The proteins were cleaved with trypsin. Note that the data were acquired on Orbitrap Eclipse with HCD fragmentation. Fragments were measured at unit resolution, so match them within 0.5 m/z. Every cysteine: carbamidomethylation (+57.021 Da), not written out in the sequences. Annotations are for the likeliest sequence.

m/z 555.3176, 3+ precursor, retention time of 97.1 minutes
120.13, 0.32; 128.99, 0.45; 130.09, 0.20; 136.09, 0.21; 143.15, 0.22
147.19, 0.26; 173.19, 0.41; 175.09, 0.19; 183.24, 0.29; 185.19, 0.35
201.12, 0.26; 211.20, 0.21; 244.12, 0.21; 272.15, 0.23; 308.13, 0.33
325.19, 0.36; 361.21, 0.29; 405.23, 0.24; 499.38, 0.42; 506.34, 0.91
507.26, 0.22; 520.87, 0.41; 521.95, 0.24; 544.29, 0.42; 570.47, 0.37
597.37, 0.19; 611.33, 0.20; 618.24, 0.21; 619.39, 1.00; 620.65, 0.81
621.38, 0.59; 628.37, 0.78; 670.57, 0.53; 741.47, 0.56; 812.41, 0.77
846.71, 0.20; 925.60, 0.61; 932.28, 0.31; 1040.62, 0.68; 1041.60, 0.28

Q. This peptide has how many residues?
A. It contains 15 residues.

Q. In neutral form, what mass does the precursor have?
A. 1662.931 Da; that is (m/z − 1.00728) times 3.

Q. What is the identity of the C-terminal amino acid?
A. Lysine [K].

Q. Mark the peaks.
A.
y1: 147.19
y3: 361.21
y5: 597.37
y9: 1040.62
y9 2+: 520.87
y10 2+: 570.47
y11 2+: 620.65
y12 2+: 670.57
b3: 325.19
y9 M+1: 1041.60

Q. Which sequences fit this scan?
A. NPLVTVSDLQHVTLK
Posterior probability: 99%
Other possibilities: none